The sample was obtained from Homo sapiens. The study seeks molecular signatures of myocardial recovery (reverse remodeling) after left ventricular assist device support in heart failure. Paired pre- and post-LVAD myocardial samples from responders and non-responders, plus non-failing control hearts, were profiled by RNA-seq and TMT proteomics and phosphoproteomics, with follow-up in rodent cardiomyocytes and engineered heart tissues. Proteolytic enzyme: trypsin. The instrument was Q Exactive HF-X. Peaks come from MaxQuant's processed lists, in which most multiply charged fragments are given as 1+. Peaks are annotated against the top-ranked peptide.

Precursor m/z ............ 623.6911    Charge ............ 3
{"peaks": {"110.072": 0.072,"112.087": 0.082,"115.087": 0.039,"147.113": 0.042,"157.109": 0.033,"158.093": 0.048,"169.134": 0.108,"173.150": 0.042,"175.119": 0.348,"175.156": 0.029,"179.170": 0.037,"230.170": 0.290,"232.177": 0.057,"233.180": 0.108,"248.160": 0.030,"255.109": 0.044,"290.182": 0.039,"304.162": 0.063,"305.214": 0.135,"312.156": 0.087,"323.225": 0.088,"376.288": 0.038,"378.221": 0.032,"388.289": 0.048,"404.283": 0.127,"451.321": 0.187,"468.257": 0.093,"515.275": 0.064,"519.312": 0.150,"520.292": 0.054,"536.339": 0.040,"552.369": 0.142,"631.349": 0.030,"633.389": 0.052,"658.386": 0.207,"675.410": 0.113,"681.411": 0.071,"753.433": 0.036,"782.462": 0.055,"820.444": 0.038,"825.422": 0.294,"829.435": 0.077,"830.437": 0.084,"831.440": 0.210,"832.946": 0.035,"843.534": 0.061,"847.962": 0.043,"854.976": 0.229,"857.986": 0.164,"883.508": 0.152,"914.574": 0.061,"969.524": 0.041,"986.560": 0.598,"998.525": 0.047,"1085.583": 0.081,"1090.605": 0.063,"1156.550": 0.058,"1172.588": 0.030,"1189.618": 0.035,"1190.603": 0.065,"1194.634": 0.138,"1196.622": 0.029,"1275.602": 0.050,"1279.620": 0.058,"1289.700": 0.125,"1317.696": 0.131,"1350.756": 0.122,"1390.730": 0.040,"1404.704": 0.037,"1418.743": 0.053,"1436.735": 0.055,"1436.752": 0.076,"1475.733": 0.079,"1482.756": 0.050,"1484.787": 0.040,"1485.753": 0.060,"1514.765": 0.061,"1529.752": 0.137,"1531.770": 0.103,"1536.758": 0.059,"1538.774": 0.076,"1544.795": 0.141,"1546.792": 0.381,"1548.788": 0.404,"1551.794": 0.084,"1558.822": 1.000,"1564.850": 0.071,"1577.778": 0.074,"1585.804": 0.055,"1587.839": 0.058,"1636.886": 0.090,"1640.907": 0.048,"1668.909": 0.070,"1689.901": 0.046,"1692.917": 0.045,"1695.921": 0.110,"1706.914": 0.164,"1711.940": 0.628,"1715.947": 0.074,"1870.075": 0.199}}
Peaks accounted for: 451.321: y1 +K[TMTpro] | 552.369: y2 +T | 681.411: y3 +E | 782.462: y4 +T | 883.508: y5 +T | 998.525: y6 +D | 1350.756: y9 +RPV | 404.283: b1 +[TMTpro]-V | 519.312: b2 +D | 675.410: b3 +R | 986.560: b6 +PVD | 1317.696: b9 +TTE | 1418.743: b10 +T | 658.386: b3-NH3 | 378.221: b4-NH3^2+ | 969.524: b6-NH3 | 376.288: a1 | 1289.700: a9 | 312.156: int(PVD) | 468.257: int(DRPV) | 112.087: imm. R-NH3 | 305.214: tag ion
Best hit: [TMTpro]-VDRPVDTTETK[TMTpro] (prob. 0.99)
Modifications: a TMTpro tag on the N-terminus and a TMTpro tag on K11 | Formula: C68[13C]14H139N17[15N]4O27 | Precursor mass error: +0.8 ppm | Backbone bonds with an ion: 9 of 10 | Source protein: Titin (TTN, Q8WZ42) | Residues: 1964-1974 | Protein's organism: Homo sapiens | Precursor neutral mass: 1868.051 Da